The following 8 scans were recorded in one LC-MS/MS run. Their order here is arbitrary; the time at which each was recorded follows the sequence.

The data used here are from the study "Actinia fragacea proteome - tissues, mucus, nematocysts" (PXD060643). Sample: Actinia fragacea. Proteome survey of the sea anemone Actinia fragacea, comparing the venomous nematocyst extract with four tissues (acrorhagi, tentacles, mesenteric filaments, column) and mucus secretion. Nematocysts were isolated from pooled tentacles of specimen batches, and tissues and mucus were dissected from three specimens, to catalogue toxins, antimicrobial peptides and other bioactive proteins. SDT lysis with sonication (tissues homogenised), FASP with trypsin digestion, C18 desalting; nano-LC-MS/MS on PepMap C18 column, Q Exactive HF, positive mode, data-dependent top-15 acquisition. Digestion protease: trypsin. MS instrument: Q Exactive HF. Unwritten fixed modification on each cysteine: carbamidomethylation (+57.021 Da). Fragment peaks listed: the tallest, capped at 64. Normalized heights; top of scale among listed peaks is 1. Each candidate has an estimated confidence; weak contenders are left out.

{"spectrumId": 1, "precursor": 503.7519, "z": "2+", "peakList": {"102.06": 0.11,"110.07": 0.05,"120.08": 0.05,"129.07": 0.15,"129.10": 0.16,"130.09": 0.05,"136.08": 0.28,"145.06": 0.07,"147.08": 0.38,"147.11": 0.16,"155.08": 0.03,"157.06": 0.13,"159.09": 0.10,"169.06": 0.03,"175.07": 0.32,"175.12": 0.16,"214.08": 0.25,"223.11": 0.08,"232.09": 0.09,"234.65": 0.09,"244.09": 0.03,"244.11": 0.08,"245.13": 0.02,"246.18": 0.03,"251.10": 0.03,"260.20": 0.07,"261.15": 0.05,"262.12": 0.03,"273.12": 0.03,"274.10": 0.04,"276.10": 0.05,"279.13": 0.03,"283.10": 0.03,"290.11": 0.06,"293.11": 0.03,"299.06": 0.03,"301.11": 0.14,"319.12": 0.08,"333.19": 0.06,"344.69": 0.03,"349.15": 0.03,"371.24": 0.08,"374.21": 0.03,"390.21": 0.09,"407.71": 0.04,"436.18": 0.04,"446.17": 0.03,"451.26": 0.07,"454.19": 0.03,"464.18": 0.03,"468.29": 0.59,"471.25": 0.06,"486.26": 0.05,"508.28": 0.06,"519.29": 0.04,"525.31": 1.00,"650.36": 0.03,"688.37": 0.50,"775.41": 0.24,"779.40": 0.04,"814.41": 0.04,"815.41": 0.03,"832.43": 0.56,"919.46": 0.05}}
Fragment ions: 136.08 imm(Y), 145.06 internal SG, 147.08 a2, 155.08 internal GP, 157.06 b2-H2O, 175.07 b2, 175.12 y1, 214.08 b3-H2O, 223.11 internal SY-CO, 232.09 b3, 251.10 internal SY, 301.11 b4-H2O, 319.12 b4, 344.69 y6^2+, 371.24 y3, 407.71 y8-H2O^2+, 451.26 y4-NH3, 464.18 b5-H2O, 468.29 y4, 508.28 y5-NH3, 525.31 y5, 688.37 y6, 775.41 y7, 814.41 y8-H2O, 815.41 y8-NH3, 832.43 y8, 919.46 y9
Ranking:
  SSGSYGPPVR	0.99
Recorded at 18.9 min

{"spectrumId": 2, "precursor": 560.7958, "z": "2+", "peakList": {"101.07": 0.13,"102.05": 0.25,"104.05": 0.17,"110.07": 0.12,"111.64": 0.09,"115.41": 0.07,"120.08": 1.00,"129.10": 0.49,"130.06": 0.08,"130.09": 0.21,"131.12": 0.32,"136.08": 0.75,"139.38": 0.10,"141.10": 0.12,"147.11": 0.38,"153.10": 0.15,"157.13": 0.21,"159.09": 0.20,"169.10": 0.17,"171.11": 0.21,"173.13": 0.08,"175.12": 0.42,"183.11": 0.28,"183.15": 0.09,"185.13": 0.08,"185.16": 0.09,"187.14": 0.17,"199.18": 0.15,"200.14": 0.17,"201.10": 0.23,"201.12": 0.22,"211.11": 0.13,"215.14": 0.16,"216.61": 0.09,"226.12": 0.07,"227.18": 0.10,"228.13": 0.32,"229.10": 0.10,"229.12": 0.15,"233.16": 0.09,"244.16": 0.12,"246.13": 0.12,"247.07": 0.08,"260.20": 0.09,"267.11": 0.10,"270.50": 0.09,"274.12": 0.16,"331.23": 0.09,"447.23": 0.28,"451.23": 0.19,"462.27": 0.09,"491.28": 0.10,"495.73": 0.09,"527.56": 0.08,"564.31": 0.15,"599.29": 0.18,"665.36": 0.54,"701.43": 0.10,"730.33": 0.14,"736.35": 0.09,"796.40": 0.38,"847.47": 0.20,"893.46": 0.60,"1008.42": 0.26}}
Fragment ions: 102.05 imm(E), 104.05 imm(M), 120.08 imm(F), 175.12 y1, 200.14 a2, 211.11 b2-NH3, 228.13 b2, 447.23 y7^2+, 451.23 y3, 495.73 y8-NH3^2+, 564.31 y4, 665.36 y5, 796.40 y6
Ranking:
  LNPMTLFER	0.99
Recorded at 65.5 min

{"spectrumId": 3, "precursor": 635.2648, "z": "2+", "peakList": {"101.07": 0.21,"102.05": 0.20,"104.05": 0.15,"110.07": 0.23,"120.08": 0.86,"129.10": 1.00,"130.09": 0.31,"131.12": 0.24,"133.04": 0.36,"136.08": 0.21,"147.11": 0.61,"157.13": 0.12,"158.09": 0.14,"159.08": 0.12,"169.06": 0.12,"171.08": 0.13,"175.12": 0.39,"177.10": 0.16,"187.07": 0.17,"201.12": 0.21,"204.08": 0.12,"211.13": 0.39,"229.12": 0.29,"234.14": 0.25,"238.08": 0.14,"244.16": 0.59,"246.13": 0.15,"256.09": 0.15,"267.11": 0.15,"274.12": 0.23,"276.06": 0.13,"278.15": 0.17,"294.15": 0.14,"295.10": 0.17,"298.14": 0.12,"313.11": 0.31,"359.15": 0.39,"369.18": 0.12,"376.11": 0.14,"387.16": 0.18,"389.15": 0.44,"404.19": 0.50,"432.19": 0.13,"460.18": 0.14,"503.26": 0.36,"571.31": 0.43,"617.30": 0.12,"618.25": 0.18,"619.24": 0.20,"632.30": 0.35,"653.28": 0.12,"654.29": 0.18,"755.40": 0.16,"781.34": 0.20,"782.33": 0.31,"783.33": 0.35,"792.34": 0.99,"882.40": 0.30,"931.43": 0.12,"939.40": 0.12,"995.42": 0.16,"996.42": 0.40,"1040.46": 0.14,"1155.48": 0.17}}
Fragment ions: 102.05 a1, 120.08 imm(F), 129.10 y1-H2O, 130.09 y1-NH3, 133.04 imm(C(cam)), 147.11 y1, 159.08 a2, 169.06 b2-H2O, 187.07 b2, 244.16 y2, 256.09 b3-H2O, 313.11 b4-H2O, 387.16 y3-NH3, 389.15 internal CEV, 404.19 y3, 460.18 b5-H2O, 503.26 y4, 632.30 y5, 792.34 y6, 939.40 y7, 996.42 y8
Ranking:
  EGSGFCEVCPK	0.99
Recorded at 26.5 min

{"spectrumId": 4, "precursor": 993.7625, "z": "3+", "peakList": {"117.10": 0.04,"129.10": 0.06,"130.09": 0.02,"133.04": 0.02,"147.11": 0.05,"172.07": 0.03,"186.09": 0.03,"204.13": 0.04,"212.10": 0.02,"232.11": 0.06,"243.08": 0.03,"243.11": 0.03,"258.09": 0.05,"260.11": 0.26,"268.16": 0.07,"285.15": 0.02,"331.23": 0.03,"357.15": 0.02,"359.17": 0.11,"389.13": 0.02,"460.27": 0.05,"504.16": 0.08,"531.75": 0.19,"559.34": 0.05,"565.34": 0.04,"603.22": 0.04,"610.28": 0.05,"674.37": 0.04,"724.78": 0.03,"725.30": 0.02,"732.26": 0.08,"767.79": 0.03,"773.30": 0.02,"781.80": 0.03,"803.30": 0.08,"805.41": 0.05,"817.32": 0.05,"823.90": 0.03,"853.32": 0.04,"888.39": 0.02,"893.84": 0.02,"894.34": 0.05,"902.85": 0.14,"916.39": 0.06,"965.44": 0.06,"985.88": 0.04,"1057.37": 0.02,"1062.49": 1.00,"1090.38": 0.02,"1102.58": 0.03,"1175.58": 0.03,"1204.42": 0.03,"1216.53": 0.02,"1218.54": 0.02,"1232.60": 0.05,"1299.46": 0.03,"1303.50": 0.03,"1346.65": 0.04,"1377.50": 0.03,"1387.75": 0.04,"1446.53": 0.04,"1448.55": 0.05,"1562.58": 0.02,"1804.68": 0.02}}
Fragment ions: 129.10 y1-H2O, 130.09 y1-NH3, 133.04 imm(C(cam)), 147.11 y1, 172.07 internal NG, 186.09 internal AN, 232.11 a2, 243.11 internal ANG, 258.09 internal PC, 260.11 b2, 268.16 internal GIP, 285.15 internal NGI, 331.23 y3, 357.15 internal NANG, 359.17 b3, 389.13 internal PCM, 460.27 y4, 504.16 internal PCMD, 531.75 y9^2+, 559.34 y5, 603.22 internal PCMDV, 674.37 y6, 724.78 b13^2+, 732.26 internal PCMDVE, 781.80 b14^2+, 805.41 y7, 817.32 b15^2+, 893.84 b17-H2O^2+, 894.34 b17-NH3^2+, 902.85 b17^2+, 965.44 y8, 1062.49 y9, 1175.58 y10, 1232.60 y11, 1346.65 y12, 1377.50 b12, 1448.55 b13, 1562.58 b14, 1804.68 b17
Ranking:
  VCVFGDASHCDEANANGIPCMDVEALK	0.99
Recorded at 62.7 min

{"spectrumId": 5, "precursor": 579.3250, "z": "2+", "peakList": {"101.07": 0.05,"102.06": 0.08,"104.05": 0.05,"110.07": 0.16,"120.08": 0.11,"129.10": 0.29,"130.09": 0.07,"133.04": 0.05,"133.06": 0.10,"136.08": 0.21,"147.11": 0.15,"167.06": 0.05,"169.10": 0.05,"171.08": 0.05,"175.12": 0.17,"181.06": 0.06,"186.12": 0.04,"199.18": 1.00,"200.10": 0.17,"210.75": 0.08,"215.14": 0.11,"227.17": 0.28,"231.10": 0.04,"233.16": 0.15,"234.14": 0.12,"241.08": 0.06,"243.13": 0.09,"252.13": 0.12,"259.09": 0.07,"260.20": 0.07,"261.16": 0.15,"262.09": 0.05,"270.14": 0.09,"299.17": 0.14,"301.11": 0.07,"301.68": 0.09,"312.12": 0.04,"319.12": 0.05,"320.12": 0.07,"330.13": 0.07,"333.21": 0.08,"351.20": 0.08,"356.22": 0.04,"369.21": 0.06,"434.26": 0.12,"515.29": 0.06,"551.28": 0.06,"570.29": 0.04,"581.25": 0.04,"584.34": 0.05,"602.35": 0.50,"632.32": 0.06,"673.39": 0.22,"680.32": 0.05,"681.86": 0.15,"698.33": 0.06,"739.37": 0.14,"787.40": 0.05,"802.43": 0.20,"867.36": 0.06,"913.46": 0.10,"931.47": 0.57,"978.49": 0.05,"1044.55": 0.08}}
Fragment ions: 102.06 imm(E), 129.10 y1-H2O, 130.09 y1-NH3, 147.11 y1, 169.10 internal AP, 199.18 a2, 215.14 internal IE-CO, 227.17 b2, 231.10 internal EE-CO, 234.14 y2, 241.08 internal EE-H2O, 243.13 internal IE, 252.13 internal PAT-H2O, 259.09 internal EE, 270.14 internal PAT, 301.68 y6^2+, 312.12 internal EEA-H2O, 330.13 internal EEA, 333.21 y3, 356.22 b3, 369.21 internal PATV, 434.26 y4, 584.34 y6-H2O, 602.35 y6, 673.39 y7, 802.43 y8, 913.46 y9-H2O, 931.47 y9, 1044.55 y10
Ranking:
  IIEEAPATVSK	0.99
Recorded at 25.4 min

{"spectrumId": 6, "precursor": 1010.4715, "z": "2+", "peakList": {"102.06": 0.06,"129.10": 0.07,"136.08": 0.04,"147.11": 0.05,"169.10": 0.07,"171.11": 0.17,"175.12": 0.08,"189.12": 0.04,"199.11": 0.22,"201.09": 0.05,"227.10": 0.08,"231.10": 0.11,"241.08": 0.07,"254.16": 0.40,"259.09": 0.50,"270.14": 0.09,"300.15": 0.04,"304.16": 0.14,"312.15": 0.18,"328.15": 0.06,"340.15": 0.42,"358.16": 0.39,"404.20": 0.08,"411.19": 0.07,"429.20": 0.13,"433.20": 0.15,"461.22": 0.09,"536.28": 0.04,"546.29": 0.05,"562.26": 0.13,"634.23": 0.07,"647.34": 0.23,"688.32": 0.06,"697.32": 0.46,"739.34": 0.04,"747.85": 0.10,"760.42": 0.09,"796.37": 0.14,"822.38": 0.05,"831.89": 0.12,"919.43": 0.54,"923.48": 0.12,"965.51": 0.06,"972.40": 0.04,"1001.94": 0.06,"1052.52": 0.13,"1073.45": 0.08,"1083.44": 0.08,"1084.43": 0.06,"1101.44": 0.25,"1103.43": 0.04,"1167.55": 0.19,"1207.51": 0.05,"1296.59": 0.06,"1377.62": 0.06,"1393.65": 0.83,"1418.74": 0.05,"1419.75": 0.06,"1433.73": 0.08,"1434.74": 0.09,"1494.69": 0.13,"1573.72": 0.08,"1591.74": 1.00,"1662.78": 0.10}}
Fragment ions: 102.06 a1, 136.08 imm(Y), 169.10 internal AP, 171.11 internal VA, 175.12 y1, 199.11 internal PT, 227.10 internal PE, 231.10 a2, 241.08 b2-H2O, 259.09 b2, 270.14 internal APT, 300.15 internal EVA, 304.16 y2, 328.15 internal TPE, 340.15 b3-H2O, 358.16 b3, 411.19 b4-H2O, 429.20 b4, 433.20 y3, 546.29 y4, 634.23 internal PEDEY, 647.34 y5, 688.32 y11-H2O^2+, 697.32 y11^2+, 747.85 y12^2+, 760.42 y6, 796.37 y13^2+, 831.89 y14^2+, 923.48 y7, 1052.52 y8, 1167.55 y9, 1296.59 y10, 1393.65 y11, 1494.69 y12, 1573.72 y13-H2O, 1591.74 y13, 1662.78 y14
Ranking:
  EEVAPTPEDEYITIEER	0.99
Recorded at 55.4 min

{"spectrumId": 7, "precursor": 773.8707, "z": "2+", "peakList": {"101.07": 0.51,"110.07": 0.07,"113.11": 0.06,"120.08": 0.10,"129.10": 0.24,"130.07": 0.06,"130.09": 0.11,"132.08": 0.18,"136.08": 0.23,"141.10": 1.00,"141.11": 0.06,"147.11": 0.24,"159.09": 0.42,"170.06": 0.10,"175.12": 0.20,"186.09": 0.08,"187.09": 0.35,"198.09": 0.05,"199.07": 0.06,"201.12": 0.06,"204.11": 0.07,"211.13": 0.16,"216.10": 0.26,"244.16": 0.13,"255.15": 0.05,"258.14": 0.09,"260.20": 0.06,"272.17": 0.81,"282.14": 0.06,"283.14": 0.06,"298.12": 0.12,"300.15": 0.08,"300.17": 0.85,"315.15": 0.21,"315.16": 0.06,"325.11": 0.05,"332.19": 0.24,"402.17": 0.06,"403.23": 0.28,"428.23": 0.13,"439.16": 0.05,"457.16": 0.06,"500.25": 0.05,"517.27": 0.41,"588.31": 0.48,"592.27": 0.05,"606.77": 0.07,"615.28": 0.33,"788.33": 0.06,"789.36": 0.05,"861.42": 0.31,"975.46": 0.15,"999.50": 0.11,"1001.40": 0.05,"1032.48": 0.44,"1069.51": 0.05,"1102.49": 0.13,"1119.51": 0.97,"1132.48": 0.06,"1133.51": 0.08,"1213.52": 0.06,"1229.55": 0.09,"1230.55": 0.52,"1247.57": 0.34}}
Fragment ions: 101.07 imm(Q), 129.10 y1-H2O, 130.09 y1-NH3, 147.11 y1, 159.09 imm(W), 186.09 internal AN, 198.09 internal QS-H2O, 216.10 internal QS, 258.14 y2-NH3, 272.17 a2, 300.17 b2, 315.15 internal WQ, 315.16 y3-NH3, 332.19 y3, 402.17 internal WQS, 403.23 y4, 428.23 b3, 500.25 y5-NH3, 517.27 y5, 588.31 y6, 615.28 y12-H2O^2+, 861.42 y8, 975.46 y9, 1032.48 y10, 1102.49 y11-NH3, 1119.51 y11, 1229.55 y12-H2O, 1230.55 y12-NH3, 1247.57 y12
Ranking:
  LWQSGNSWANAGQK	0.98
Recorded at 39.0 min

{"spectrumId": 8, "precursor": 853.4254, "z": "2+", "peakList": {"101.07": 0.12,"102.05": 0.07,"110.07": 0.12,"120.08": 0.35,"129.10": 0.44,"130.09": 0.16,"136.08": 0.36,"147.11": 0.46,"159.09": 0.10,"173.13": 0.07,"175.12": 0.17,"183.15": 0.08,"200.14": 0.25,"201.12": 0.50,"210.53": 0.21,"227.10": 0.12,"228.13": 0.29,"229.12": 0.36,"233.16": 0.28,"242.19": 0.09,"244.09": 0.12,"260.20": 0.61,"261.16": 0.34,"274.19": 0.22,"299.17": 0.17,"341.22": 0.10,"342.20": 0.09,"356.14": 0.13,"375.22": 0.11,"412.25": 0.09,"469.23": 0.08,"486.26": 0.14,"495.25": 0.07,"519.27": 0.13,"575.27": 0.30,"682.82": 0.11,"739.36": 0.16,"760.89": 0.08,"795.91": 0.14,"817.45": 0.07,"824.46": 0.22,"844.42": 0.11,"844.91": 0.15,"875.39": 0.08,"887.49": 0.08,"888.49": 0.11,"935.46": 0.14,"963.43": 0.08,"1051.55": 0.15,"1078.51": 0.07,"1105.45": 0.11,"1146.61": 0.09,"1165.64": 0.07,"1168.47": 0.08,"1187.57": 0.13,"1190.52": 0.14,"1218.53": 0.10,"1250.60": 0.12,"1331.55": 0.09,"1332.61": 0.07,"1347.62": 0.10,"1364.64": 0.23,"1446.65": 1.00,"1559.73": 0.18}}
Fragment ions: 102.05 imm(E), 129.10 y1-H2O, 130.09 y1-NH3, 147.11 y1, 200.14 internal LN-CO, 201.12 a2, 228.13 internal LN, 229.12 b2, 242.19 y2-H2O, 260.20 y2, 341.22 internal ILN, 342.20 b3, 375.22 y3, 519.27 y5, 682.82 y12^2+, 739.36 y13^2+, 795.91 y14^2+, 844.42 parent-H2O^2+, 844.91 parent-NH3^2+, 935.46 y8, 1187.57 b10, 1250.60 y11, 1347.62 y12-NH3, 1364.64 y12, 1446.65 b13, 1559.73 b14
Ranking:
  DILNSIDREMSGDLK	0.99
Recorded at 64.7 min